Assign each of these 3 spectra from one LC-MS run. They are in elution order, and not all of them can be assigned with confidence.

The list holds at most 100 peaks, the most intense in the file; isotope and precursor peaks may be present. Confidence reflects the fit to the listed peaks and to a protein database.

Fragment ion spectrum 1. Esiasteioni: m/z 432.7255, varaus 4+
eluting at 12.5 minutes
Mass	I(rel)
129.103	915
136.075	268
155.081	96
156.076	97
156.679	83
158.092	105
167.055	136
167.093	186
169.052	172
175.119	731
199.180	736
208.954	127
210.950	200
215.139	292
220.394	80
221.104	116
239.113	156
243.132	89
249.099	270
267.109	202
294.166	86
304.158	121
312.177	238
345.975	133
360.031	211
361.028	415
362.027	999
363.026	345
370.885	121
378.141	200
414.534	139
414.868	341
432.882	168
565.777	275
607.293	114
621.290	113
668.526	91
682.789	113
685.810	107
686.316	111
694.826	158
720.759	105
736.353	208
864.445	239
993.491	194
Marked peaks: 158.092 = y1-NH3 | 175.119 = y1 | 199.180 = a2 | 294.166 = y2-H2O | 304.158 = y4 2+ | 312.177 = y2 | 565.777 = y8 2+ | 621.290 = y9-H2O 2+ | 685.810 = y10-H2O 2+ | 686.316 = y10-NH3 2+ | 694.826 = y10 2+ | 736.353 = y5 | 864.445 = b7 | 993.491 = y7
Call: ILLEEHEKETH[Carbamidomethyl]HR (70%); alternatively something else (30%)

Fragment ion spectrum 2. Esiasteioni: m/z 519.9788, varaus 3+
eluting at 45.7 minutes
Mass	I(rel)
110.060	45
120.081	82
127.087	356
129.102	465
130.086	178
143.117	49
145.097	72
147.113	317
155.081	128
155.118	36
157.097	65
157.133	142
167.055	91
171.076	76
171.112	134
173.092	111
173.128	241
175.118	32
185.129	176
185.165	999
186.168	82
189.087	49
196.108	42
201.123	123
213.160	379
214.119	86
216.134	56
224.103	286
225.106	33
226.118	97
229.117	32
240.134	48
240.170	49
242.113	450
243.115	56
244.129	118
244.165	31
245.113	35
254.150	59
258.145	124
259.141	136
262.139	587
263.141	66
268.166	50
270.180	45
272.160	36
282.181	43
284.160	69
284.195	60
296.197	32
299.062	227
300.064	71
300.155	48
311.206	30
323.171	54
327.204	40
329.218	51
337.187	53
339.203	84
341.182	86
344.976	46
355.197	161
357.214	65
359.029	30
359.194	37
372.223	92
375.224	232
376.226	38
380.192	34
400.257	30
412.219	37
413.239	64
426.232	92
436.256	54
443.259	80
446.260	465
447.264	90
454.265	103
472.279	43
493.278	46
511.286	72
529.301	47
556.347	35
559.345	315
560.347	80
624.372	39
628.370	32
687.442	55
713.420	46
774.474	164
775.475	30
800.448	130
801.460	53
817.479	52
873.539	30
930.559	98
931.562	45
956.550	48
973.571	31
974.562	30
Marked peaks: 129.102 = y1-H2O | 130.086 = y1-NH3 | 147.113 = y1 | 185.165 = a2 | 186.168 = a2 isotope | 213.160 = b2 | 240.134 = internal SLG-H2O | 244.129 = y2-H2O | 245.113 = y2-NH3 | 254.150 = internal VAT-H2O | 258.145 = internal SLG | 262.139 = y2 | 263.141 = y2 isotope | 270.180 = internal LGV | 272.160 = internal VAT | 284.195 = b3 | 300.155 = internal AID | 357.214 = y3-H2O | 359.194 = internal VATS | 372.223 = internal SK[Carbamyl]I | 375.224 = y3 | 376.226 = y3 isotope | 413.239 = internal IAID | 443.259 = internal SK[Carbamyl]IA | 446.260 = y4 | 447.264 = y4 isotope | 454.265 = b5-H2O | 472.279 = b5 | 559.345 = y5 | 560.347 = y5 isotope | 624.372 = b7-H2O | 713.420 = y6-NH3 | 800.448 = y7-NH3 | 817.479 = y7 | 973.571 = y9
Call: IVATSLGVSK[Carbamyl]IAIDK (85%); alternatively something else (15%)
Theoretical neutral mass: 1556.9138 Da; Precursor mass error: +0.5 ppm; Matched intensity: 51%; Bond coverage: 10 of 14

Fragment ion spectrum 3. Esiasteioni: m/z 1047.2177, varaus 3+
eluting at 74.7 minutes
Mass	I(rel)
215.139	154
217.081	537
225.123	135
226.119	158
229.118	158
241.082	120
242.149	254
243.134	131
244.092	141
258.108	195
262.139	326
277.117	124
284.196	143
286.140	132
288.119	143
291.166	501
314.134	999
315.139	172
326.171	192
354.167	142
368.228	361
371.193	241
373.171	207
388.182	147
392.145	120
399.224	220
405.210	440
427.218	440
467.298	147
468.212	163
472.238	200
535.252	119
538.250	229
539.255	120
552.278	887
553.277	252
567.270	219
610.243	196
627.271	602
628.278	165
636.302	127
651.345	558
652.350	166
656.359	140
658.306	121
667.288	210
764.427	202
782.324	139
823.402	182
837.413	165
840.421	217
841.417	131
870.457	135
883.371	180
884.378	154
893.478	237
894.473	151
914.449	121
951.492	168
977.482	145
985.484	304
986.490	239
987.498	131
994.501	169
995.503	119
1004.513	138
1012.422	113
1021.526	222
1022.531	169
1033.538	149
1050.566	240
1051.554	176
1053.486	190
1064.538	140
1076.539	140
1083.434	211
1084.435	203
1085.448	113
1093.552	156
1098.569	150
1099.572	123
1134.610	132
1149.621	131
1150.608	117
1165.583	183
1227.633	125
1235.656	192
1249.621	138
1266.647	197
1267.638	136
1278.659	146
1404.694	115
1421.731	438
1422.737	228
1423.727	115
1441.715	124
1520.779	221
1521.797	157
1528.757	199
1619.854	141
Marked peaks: 217.081 = b2 | 286.140 = a3 | 291.166 = y3 | 314.134 = b3 | 315.139 = b3 isotope | 388.182 = y4-NH3 | 399.224 = a4 | 405.210 = y4 | 427.218 = b4 | 535.252 = y5-NH3 | 552.278 = y5 | 553.277 = y5 isotope | 651.345 = y6 | 652.350 = y6 isotope | 764.427 = y7
Call: SEPIPKVN[Deamidated]DQPVKVVVADNIDDIVFNSGK at M+2 (40%); alternatively SEPIPKVNDQPVKVVVADN[Deamidated]IDDIVFNSGK at M+2 (35%); alternatively SEPIPKVNDQ[Deamidated]PVKVVVADNIDDIVFNSGK at M+2 (5%); alternatively something else (20%)

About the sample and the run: Protease used: trypsin. The experiment used HCD for fragmentation.